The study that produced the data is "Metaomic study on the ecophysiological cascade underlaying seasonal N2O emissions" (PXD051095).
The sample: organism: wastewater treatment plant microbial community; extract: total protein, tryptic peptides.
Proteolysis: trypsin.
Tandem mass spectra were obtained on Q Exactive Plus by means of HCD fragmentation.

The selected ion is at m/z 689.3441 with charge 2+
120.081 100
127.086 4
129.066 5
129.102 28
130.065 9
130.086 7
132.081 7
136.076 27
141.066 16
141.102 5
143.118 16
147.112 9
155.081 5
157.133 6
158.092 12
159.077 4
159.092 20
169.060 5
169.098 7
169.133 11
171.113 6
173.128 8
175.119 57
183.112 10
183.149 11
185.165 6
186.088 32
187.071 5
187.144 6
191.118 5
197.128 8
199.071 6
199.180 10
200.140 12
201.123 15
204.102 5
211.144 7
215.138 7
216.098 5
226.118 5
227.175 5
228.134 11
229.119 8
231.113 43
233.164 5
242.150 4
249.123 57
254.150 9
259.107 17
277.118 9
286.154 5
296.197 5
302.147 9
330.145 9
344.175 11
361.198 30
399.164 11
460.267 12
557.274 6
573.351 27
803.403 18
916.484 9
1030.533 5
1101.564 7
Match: EFANLDDLVWR [secure]
Modifications: none | Elemental formula: C63H92N16O19 | Calculated mass: 1376.6725 Da | Intensity explained: 57% | Protein match: Superoxide dismutase (BN381_90101, R4Z5N3) | Location: 80-90
Marked peaks: 175.119: y1, 361.198: y2, 460.267: y3, 573.351: y4, 803.403: y6, 916.484: y7, 1030.533: y8, 1101.564: y9, 277.118: b2, 158.092: y1-NH3, 344.175: y2-NH3, 259.107: b2-H2O, 330.145: b3-H2O, 557.274: b5-H2O, 249.123: a2, 186.088: int(AN), 200.140: int(NL-CO), 201.123: int(LD-CO), 228.134: int(NL), 229.119: int(LD), 286.154: int(VW), 120.081: F immonium, 159.092: W immonium